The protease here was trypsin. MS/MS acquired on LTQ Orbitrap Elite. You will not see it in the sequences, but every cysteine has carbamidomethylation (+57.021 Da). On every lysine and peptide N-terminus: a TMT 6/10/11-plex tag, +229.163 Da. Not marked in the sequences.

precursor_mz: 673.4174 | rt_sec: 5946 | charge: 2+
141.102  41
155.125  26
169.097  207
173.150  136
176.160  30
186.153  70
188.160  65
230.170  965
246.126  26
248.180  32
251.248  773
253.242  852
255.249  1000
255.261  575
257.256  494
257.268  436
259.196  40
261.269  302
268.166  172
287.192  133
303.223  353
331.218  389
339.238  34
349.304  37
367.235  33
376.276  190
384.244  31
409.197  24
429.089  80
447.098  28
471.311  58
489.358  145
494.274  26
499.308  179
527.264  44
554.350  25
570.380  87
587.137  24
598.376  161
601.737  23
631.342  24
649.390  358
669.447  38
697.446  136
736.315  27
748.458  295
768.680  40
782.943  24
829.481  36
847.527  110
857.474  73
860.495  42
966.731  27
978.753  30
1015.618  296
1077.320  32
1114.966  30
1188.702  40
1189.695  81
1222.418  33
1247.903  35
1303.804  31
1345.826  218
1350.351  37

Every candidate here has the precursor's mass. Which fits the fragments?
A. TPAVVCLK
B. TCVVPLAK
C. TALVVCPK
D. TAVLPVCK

A: TPAVVCLK.

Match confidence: 99%
Assignments:
230.170: intact tag
268.166: PAV internal
303.223: a1
331.218: b1
367.235: PAVV internal
376.276: y1
471.311: a3
489.358: y2
499.308: b3
527.264: PAVVC internal
570.380: a4
598.376: b4
649.390: y3
669.447: a5
697.446: b5
748.458: y4
829.481: a6
847.527: y5
857.474: b6
1015.618: y7
1345.826: precursor